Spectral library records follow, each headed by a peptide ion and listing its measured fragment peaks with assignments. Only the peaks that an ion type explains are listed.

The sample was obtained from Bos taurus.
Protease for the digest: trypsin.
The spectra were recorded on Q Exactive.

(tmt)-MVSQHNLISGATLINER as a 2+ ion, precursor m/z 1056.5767
110.0711 | 25 imm H
175.1186 | 61 y_1
230.1700 | 100 whole tag
252.1088 | 8 int(HN)
304.1613 | 9 y_2
333.2153 | 34 a_1
361.2099 | 83 b_1
401.1773 | 13 y_3-17
418.2043 | 14 y_3
432.2836 | 16 a_2
460.2782 | 52 b_2
519.3141 | 6 a_3
531.2870 | 11 y_4
547.3094 | 38 b_3
576.8191 | 9 b_8(2+)
644.3728 | 10 y_5
647.3732 | 18 a_4
657.3557 | 11 b_4-18
675.3687 | 50 b_4
684.3677 | 6 b_11(2+)
725.8864 | 13 b_12-18(2+)
745.4224 | 9 y_6
784.4305 | 14 a_5
812.4267 | 26 b_5
873.4788 | 17 y_8
926.4705 | 35 b_6
960.5099 | 49 y_9
1039.5559 | 26 b_7
1047.5765 | 16 precursor-18(2+)
1048.0643 | 39 precursor-17(2+)
1073.5945 | 27 y_10
1152.6388 | 18 b_8
1186.6749 | 22 y_11
1283.7050 | 9 y_12-17
1300.7211 | 27 y_12
1437.7812 | 32 y_13
1565.8384 | 9 y_14
1652.8705 | 25 y_15
1751.9318 | 11 y_16
Confidence: very high, 99%

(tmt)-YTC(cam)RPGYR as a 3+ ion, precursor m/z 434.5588
112.0866 | 24 imm R-17
133.0428 | 28 imm C(cam)
136.0757 | 49 imm Y
158.0925 | 11 y_1-17
175.1187 | 44 y_1
230.1702 | 100 whole tag
238.1183 | 13 y_4-17(2+)
246.6310 | 15 y_4(2+)
393.2319 | 19 b_1
395.2038 | 13 y_3
405.7090 | 15 b_4(2+)
475.2301 | 16 y_4-17
482.7470 | 14 b_6(2+)
492.2557 | 69 y_4
494.2779 | 18 b_2
Confidence: very high, 99%